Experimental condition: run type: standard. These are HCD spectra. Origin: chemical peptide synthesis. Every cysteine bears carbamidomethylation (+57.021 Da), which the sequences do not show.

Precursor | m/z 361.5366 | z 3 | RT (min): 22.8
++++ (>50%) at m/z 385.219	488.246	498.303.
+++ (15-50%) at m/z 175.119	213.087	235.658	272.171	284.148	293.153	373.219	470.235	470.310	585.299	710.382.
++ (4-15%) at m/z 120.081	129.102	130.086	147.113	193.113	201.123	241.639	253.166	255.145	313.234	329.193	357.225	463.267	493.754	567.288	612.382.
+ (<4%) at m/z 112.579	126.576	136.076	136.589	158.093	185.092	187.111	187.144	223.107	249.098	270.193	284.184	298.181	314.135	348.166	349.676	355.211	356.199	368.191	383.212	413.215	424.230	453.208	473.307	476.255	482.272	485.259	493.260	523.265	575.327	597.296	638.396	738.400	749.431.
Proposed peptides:
1. LRDLPDTPR	secure
PTMs: none; Intensity explained: 80%; Measured neutral mass: 1081.588 Da
Interpreted peaks: 136.589: y2^2 | 158.093: y1-NH3 | 175.119: y1 | 185.092: int. PD-CO | 187.111: y3^2 | 193.113: b3^2 | 213.087: int. PD | 253.166: b2-NH3 | 255.145: y2-NH3 | 270.193: b2 | 272.171: y2 | 284.148: y5-H2O^2 | 293.153: y5^2 | 298.181: b5^2 | 314.135: int. PDT | 355.211: y3-H2O | 357.225: a3 | 368.191: b3-NH3 | 373.219: y3 | 385.219: b3 | 470.235: y4-H2O | 470.310: a4 | 476.255: y8-H2O^2 | 482.272: int. RDLP | 485.259: y8^2 | 488.246: y4 | 498.303: b4 | 567.288: y5-H2O | 585.299: y5 | 710.382: b6